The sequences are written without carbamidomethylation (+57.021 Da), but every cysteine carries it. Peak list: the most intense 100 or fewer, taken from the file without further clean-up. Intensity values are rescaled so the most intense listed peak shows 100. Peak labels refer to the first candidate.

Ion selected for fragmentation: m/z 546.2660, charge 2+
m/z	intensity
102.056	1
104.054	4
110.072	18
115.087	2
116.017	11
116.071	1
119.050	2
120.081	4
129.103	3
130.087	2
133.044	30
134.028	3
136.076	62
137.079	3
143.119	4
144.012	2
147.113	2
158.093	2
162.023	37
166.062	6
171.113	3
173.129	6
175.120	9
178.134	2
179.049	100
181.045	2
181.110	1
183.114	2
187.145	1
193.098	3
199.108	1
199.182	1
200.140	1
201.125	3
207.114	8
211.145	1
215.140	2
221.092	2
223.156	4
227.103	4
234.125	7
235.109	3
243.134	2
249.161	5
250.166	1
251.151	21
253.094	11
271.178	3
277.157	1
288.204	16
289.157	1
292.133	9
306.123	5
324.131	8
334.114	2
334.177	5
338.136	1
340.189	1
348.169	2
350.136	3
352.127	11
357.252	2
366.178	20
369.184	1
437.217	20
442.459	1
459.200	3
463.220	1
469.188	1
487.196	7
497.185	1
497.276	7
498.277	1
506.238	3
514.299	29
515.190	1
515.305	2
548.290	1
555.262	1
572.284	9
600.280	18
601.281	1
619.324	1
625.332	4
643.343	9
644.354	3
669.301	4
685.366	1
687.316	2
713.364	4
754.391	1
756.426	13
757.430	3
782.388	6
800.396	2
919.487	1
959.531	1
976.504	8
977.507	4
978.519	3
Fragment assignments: 179.049 y1 +C, 292.133 y2 +I, 251.151 b2 +LH, 366.178 b3 +D, 437.217 b4 +A, 600.280 b5 +Y, 713.364 b6 +L, 800.396 b7 +S, 348.169 b3-H2O, 782.388 b7-H2O, 223.156 a2, 572.284 a5, 685.366 a6, 173.129 LS-CO internal, 183.114 LS-H2O internal, 201.125 LS internal, 207.114 AY-CO internal, 235.109 AY internal, 249.161 YL-CO internal, 253.094 HD internal, 277.157 YL internal, 324.131 HDA internal, 350.136 DAY internal, 463.220 DAYL internal, 487.196 HDAY internal, 110.072 imm(H), 133.044 imm(C(cam)), 136.076 imm(Y), 137.079 imm(Y) isotope, 250.166 YL-CO internal isotope, 601.281 b5 isotope
Candidates:
1) LHDAYLSIC	99%
Modifications: only the fixed ones | Formula: C48H74N12O15S | Mass error: +5.2 ppm | Share of listed intensity explained: 58% | Bonds covered: 7 of 8 | Precursor neutral mass: 1090.517 Da | Order not shown by the fragments: L1-H2
Apparently also in the isolation window: LGYLEPEIR, 2+, precursor 545.30. Ions: 171.113 b2, 175.120 y1, 288.204 y2, 334.177 b3, 514.299 y4, 643.343 y5, 756.426 y6, 919.487 y7

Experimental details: Sample details: organism: Treponema sp. T19; material: cell pellet. Proteins were proteolysed with trypsin. The mass spectrometer used for acquisition was Q Exactive.